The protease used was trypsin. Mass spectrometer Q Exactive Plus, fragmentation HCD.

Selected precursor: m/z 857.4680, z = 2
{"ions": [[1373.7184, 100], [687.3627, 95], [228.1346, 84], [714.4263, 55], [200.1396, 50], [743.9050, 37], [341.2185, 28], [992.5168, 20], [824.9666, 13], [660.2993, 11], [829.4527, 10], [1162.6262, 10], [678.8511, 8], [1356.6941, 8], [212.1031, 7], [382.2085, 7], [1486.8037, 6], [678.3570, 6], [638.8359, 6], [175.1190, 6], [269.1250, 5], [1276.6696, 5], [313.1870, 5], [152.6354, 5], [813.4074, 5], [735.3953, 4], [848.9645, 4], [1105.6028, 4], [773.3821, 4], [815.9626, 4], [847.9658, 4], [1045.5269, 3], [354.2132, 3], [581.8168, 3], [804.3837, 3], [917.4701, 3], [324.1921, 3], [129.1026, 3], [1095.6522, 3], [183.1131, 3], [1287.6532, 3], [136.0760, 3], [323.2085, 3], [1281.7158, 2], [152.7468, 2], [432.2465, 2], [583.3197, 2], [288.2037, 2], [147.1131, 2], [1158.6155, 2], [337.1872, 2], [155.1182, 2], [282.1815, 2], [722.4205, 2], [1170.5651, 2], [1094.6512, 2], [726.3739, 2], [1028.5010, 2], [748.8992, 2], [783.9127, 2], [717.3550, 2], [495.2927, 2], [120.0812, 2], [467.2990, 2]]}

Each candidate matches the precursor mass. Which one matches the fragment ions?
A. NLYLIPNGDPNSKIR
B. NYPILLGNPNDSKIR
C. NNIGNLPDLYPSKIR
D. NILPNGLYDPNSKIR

Candidate D, NILPNGLYDPNSKIR. Counting the matched b and y ions gives 7 for A, 4 for B, 2 for C and 17 for D.

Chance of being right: 0.99
Annotated peaks: y1 175.1190 | y2 288.2037 | y6 714.4263 | y7 829.4527 | y8 992.5168 | y9 1105.6028 | y10 1162.6262 | y10^2+ 581.8168 | y11 1276.6696 | y11^2+ 638.8359 | y12 1373.7184 | y12^2+ 687.3627 | y13 1486.8037 | y13^2+ 743.9050 | b2 228.1346 | b3 341.2185 | b7 722.4205 | y12-NH3 1356.6941 | y12-H2O^2+ 678.3570 | y12-NH3^2+ 678.8511 | y13-NH3^2+ 735.3953 | b3-H2O 323.2085 | b3-NH3 324.1921 | a2 200.1396 | int(PN) 212.1031 | int(PNG) 269.1250 | int(LPNG) 382.2085 | int(PNGLYD) 660.2993 | Imm-Y 136.0760
Apparently also in the isolation window: IAQLELQLSNAEQQK (2+, m/z 856.97): y1 147.1131 | b3 313.1870 | y6 717.3550 | y7 804.3837 | y8 917.4701 | y9 1045.5269 | y10 1158.6155 | y11 1287.6532